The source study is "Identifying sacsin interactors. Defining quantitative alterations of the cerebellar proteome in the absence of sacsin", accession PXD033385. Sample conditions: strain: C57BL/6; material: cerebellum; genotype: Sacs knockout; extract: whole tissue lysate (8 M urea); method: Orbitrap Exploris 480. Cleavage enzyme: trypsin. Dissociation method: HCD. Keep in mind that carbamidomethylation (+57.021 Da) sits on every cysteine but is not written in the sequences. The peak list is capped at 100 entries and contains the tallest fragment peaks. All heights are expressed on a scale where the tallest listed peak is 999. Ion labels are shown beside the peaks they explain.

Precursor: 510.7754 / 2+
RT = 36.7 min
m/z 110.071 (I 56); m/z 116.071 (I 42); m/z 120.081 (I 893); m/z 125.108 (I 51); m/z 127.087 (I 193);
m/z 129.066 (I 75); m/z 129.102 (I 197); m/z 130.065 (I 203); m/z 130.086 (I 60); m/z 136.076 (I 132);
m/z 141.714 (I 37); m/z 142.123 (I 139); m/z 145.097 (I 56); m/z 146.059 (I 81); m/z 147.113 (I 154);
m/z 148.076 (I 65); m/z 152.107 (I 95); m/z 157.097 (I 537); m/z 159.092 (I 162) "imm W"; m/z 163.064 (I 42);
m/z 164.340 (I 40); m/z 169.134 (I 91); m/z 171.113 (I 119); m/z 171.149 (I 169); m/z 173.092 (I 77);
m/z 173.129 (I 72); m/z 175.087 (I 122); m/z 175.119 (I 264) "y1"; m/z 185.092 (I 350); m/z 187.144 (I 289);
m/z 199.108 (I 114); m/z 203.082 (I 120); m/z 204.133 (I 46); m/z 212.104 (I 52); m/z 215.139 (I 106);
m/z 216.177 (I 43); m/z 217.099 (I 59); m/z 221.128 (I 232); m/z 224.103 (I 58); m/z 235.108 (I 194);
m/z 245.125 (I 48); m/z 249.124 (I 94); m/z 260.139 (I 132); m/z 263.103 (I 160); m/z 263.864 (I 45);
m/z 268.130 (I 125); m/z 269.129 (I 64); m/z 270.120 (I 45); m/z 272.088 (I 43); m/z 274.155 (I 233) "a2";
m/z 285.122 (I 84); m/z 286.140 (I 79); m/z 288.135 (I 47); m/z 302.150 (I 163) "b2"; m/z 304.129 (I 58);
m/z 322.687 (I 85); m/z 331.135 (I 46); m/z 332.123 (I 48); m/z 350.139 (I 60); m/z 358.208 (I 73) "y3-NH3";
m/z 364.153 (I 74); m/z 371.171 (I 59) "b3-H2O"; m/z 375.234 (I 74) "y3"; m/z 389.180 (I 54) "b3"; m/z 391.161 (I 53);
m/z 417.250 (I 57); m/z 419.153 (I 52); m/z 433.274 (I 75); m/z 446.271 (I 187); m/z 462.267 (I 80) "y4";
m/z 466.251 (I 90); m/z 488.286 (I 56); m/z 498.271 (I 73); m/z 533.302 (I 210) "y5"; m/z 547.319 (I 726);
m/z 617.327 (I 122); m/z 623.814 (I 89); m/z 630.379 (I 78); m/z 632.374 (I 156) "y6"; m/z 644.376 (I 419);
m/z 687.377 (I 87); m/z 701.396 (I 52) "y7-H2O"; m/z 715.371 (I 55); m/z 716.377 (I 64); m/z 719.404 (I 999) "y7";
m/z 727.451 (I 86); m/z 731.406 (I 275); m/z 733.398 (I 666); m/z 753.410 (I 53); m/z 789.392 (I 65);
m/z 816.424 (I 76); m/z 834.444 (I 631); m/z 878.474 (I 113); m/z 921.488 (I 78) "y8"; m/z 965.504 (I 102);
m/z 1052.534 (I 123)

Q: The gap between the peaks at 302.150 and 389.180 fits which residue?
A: Gap: 87.030 | Match: serine (S) | Residue mass: 87.032

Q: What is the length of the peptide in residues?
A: Residues: 9.

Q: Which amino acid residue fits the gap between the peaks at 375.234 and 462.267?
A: The gap is 87.033, which matches serine (S), residue mass 87.032.

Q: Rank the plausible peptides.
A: VW[Oxidation]SVASTVR - good, 90%

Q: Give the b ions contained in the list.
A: b2 and b3.

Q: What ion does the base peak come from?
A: m/z 719.404: y7, the last 7 residues (SVASTVR), charge 1+.